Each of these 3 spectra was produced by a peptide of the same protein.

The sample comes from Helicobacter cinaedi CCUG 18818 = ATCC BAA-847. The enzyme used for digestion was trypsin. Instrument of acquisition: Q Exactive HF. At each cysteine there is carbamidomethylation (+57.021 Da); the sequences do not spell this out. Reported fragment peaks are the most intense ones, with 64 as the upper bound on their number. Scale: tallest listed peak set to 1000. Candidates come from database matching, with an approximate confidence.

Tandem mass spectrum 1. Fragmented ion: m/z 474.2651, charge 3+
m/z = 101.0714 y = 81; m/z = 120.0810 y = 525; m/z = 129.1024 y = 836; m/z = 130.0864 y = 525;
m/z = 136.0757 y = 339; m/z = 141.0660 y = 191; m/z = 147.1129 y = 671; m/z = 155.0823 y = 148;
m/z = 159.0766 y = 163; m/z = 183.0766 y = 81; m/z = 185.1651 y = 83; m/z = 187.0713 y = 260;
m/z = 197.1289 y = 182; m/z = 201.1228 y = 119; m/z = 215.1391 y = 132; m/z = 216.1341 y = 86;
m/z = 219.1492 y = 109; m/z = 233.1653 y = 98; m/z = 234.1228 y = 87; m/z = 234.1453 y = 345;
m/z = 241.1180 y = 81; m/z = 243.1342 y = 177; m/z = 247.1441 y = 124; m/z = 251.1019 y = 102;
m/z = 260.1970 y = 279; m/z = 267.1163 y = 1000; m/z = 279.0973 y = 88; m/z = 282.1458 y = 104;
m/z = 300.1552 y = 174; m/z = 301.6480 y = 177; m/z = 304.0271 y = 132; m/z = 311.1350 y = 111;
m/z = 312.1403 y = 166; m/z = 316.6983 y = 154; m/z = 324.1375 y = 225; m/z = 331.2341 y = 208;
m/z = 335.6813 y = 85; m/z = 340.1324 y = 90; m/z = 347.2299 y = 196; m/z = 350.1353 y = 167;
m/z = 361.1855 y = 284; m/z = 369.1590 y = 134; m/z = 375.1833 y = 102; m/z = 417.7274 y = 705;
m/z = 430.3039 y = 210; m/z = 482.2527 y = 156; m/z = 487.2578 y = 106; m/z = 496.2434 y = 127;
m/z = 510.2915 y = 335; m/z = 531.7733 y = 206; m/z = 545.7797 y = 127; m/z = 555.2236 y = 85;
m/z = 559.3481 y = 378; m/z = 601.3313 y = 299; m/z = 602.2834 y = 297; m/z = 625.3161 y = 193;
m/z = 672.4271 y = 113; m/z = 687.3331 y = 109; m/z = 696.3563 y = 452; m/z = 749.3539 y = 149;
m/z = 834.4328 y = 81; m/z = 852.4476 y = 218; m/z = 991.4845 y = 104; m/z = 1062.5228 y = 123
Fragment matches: y1 +K = 147.11, y2 +L = 260.20, y3 +A = 331.23, y4 +V = 430.30, y5 +E = 559.35, y6 +L = 672.43, b4 = 487.26, b5 +D = 602.28, b5^2 = 301.65, b6 +F = 749.35, b6^2 = 375.18, b8 +LE = 991.48, b8^2 = 496.24, b9^2 +V = 545.78, y1-18 = 129.10, y1-17 = 130.09, int EVA-18 = 282.15, int EVA = 300.16, imm(F) = 120.08
Match: SDRKDFLEVALK
Match probability: 99%
Next best: none

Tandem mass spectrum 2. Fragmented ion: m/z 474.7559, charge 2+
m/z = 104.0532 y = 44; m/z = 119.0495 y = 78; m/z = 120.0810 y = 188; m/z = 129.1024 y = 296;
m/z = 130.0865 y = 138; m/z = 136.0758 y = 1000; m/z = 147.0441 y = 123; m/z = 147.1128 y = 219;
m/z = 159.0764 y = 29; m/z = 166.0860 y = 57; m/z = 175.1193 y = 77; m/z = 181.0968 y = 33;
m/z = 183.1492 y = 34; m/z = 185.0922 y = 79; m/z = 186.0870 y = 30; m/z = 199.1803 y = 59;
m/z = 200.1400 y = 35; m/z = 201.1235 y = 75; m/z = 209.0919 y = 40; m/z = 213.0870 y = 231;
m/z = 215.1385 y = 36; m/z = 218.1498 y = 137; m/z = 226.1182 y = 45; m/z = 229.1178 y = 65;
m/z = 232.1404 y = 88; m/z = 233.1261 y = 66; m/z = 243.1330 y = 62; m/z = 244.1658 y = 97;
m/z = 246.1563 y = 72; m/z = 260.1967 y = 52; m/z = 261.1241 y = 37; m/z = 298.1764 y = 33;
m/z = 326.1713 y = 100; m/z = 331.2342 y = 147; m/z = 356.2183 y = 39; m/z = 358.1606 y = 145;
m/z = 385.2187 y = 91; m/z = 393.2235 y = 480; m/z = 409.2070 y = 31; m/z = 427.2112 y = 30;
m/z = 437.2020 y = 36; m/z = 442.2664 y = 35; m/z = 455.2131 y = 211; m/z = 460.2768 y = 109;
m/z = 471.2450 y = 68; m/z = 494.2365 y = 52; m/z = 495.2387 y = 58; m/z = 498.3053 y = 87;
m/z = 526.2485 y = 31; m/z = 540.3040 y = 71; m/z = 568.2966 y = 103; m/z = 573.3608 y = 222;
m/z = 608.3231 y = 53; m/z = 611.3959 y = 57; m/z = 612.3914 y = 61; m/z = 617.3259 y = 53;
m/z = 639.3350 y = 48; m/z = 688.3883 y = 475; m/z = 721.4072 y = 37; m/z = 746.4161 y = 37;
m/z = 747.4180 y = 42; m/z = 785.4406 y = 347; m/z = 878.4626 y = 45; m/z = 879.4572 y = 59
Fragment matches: y1 +K = 147.11, y2 +A = 218.15, y3 +L = 331.23, y4 +E = 460.28, y5 +I = 573.36, y6 +D = 688.39, y7 +P = 785.44, y7^2 = 393.22, b2 +YP = 261.12, y1-18 = 129.10, y1-17 = 130.09, y2-18 = 200.14, y2-17 = 201.12, y4-18 = 442.27, a2 = 233.13, int PD-28 = 185.09, int PD = 213.09, int IE-28 = 215.14, int DI = 229.12, int IE = 243.13, int PDI = 326.17, int IEL = 356.22, int DIE = 358.16, int PDIE = 455.21, int DIEL = 471.25, int PDIEL = 568.30, int PDIELA = 639.34, imm(Y) = 136.08
Match: YPDIELAK
Match probability: 99%
Next best: none

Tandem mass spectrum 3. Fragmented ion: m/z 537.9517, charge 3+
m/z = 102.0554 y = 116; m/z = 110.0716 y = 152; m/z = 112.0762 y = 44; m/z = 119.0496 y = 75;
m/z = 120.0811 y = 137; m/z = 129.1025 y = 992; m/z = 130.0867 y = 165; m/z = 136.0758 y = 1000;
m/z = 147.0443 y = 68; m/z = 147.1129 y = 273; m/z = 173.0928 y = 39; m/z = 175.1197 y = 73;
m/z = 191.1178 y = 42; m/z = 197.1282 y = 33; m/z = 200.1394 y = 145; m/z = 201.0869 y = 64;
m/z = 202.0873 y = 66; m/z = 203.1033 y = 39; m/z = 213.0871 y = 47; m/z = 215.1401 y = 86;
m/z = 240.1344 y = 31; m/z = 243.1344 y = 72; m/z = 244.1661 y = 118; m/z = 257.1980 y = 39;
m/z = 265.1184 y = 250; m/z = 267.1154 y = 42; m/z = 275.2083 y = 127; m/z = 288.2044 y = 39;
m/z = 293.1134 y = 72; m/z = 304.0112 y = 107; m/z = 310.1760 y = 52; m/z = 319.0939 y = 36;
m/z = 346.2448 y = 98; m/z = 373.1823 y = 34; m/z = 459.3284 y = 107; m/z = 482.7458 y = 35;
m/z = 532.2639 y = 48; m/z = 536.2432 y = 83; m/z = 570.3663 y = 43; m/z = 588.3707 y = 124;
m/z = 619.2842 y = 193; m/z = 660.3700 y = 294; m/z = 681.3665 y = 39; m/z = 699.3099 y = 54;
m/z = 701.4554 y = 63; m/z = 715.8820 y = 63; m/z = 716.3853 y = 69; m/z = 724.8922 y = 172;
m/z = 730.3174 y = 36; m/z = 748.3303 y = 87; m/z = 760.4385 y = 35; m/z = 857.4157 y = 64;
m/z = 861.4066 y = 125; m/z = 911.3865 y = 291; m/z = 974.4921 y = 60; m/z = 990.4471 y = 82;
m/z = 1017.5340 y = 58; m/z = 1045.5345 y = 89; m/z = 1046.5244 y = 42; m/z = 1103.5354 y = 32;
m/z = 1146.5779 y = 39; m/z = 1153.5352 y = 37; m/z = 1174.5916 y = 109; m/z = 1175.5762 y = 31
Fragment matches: y1 +K = 147.11, y2 +K = 275.21, y3 +A = 346.24, y4 +L = 459.33, y5 +E = 588.37, y6 +I = 701.46, y11^2 = 660.37, y12^2 +E = 724.89, b2 +YE = 293.11, b4 +SR = 536.24, b5 +Y = 699.31, b7 +PD = 911.39, y1-18 = 129.10, y1-17 = 130.09, y2-18 = 257.20, y5-18 = 570.37, y12-18^2 = 715.88, y12-17^2 = 716.39, a2 = 265.12, int AK = 200.14, int PD = 213.09, int IE-28 = 215.14, int IE = 243.13, int ESR = 373.18, imm(E) = 102.06, imm(Y) = 136.08
Match: YESRYPDIELAKK
Match probability: 99%
Next best: none

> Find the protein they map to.
Response regulator receiver domain protein (HCBAA847_1799, A0AAI8MPE8).

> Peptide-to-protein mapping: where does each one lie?
SDRKDFLEVALK (203-214), YESRYPDIELAKK (262-274), YPDIELAK (266-273).

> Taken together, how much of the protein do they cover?
Coverage: 25 of 299 residues, 8%.